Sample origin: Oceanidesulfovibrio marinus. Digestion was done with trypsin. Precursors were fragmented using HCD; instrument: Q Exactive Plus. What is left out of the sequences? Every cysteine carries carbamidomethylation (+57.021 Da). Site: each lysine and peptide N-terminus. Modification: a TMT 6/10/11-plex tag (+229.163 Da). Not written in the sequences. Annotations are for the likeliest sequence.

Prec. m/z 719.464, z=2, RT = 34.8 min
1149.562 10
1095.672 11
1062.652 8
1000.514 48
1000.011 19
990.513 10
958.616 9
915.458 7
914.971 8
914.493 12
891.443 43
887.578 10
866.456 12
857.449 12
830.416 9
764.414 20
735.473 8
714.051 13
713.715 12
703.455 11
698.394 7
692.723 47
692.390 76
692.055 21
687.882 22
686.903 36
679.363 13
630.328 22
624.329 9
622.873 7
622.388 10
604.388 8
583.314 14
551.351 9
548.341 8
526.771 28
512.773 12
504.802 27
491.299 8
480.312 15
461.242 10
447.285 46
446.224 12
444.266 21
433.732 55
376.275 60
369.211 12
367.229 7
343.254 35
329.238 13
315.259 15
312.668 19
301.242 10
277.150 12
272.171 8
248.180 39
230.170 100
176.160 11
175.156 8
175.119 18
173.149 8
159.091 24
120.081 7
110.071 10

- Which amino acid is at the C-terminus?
  Lysine (K)

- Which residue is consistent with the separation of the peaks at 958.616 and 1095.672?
  The match is histidine (H): gap 137.056, residue mass 137.059.

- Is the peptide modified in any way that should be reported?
  None to report.

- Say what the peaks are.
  {"376.275": "y1 +K", "491.299": "y2 +D", "604.388": "y3 +L", "703.455": "y4 +V", "887.578": "y6 +AI", "958.616": "y7 +A", "1095.672": "y8 +H", "548.341": "y8²⁺", "343.254": "b1 +I", "480.312": "b2 +H", "551.351": "b3 +A", "622.388": "b4 +A", "735.473": "b5 +I", "1062.652": "b8 +VLD", "315.259": "a1", "110.071": "immonium H", "230.170": "cleaved tag"}

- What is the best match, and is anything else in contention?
  IHAAIVLDK
Probability correct: 0.99
Next best: none

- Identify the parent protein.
  Type I-C CRISPR-associated protein Cas8c/Csd1 (cas8c, A0ABX6NI11), residues 31 to 39.